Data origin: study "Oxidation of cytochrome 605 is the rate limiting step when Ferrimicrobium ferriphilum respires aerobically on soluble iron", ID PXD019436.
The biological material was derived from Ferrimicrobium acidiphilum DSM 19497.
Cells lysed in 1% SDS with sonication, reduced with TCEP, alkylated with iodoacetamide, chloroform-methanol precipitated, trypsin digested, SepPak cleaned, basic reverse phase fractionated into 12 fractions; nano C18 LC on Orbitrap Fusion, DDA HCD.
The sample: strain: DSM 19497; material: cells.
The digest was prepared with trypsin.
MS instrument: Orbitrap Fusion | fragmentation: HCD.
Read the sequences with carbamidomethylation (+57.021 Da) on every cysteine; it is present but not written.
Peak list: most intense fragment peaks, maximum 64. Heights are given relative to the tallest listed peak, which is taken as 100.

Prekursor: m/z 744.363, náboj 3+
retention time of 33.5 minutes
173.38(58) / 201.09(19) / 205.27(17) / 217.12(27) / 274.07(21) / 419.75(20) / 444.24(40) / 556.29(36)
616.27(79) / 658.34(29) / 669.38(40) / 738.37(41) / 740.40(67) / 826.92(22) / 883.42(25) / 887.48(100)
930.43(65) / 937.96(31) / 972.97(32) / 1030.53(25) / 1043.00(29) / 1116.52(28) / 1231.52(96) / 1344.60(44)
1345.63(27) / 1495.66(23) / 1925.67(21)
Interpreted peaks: 556.29: y5+; 669.38: y6+ +L; 740.40: y7+ +A; 887.48: y8+ +F; 444.24: y8++; 930.43: b8+; 1231.52: b11+ +ADD; 616.27: b11++; 1344.60: b12+ +L; 1043.00: b19++; 738.37: prec-H2O+++
Rank 1: LRPFDDADADDLFALHSNAK (90%)
Molecular formula: C98H147N27O33; Calculated monoisotopic mass: 2230.0655 Da; Share of listed intensity explained: 60%; From protein: Putative ribosomal N-acetyltransferase YdaF (ydaF1, A0A0D8FW25); Taxon: Ferrimicrobium acidiphilum; Stretches of unproven order: L1-D8, A9-D11, H16-A19